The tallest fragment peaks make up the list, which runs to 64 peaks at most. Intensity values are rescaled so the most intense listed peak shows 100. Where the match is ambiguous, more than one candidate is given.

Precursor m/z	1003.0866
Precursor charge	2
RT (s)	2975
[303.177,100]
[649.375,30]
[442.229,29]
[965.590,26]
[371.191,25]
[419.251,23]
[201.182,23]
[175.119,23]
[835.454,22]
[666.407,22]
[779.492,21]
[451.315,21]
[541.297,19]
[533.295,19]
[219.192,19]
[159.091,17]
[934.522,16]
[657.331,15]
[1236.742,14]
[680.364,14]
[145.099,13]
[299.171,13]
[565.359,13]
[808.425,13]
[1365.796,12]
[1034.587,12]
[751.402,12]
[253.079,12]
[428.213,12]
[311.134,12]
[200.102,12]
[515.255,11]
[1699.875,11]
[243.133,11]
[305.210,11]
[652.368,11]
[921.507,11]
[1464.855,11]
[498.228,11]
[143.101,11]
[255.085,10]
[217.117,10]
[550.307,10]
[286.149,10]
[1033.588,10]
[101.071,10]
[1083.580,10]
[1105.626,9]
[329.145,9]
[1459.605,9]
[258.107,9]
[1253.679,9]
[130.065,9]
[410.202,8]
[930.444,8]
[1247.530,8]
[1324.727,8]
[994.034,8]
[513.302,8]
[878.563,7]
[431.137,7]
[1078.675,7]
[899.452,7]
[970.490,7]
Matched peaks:
451.315 → y1+ +K[iTRAQ8plex]
565.359 → y2+ +N
666.407 → y3+ +T
779.492 → y4+ +L
878.563 → y5+ +V
965.590 → y6+ +S
1078.675 → y7+ +I
1236.742 → y9+ +GT
1365.796 → y10+ +E
1464.855 → y11+ +V
243.133 → b2+ +IE
371.191 → b3+ +Q
442.229 → b4+ +A
541.297 → b5+ +V
649.375 → y3-NH3+
751.402 → b7-H2O+
808.425 → b8-H2O+
513.302 → a5+
299.171 → internal QAV
311.134 → internal EQA-H2O
329.145 → internal EQA
428.213 → internal EQAV
101.071 → Q immonium
305.210 → whole tag
Possible identities:
1. IEQAVVEGTISVLTNK[iTRAQ8plex]: 0.90
Modified residues: an iTRAQ 8-plex tag on K16 | Molecular formula: C81[13C]7H153N22[15N]O29 | Precursor error: +8.8 ppm | Matched intensity: 39% | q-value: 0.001 | Stretches of unproven order: I1-E2, G8-T9

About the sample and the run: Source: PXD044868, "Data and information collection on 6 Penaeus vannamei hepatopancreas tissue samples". organism=Penaeus vannamei. Experimental condition: material: hepatopancreas; treatment: white spot syndrome virus infection; time: 12 h post infection. Protein digestion was performed with trypsin. Note that the instrument was Q Exactive HF.